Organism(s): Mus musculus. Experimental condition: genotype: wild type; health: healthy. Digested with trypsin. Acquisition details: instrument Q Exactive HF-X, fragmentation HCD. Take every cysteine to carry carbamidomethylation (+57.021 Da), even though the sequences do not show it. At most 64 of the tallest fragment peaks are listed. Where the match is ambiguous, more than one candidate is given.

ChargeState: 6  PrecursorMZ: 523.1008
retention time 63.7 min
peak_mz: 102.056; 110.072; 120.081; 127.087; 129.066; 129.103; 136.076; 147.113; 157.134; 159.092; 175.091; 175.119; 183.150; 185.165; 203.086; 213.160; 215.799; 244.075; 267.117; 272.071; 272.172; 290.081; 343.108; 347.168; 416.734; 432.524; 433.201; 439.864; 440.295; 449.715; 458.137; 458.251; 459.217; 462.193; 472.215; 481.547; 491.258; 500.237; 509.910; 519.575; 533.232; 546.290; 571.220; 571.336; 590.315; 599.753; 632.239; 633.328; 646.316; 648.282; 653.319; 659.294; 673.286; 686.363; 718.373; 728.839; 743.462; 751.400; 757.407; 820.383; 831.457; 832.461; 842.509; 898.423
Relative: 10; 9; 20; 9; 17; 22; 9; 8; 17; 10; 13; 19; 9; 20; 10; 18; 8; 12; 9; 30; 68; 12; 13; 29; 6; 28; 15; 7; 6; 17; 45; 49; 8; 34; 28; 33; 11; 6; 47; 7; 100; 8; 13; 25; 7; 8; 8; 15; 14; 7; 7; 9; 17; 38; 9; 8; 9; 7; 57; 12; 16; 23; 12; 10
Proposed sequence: ALSDHHVYLEGTLLKPNM[Oxidation]VTPGHACTQK (60%); else another sequence or form (40%)
Observed mass: 3132.561 Da
Marked peaks: 102.056 E immonium; 110.072 H immonium; 129.103 y(1)-H2O; 136.076 Y immonium; 147.113 y(1); 157.134 a(2); 449.715 y(8)++; 500.237 y(9)++; 653.319 b(12)-H2O++; 728.839 y(13)++; 898.423 y(8)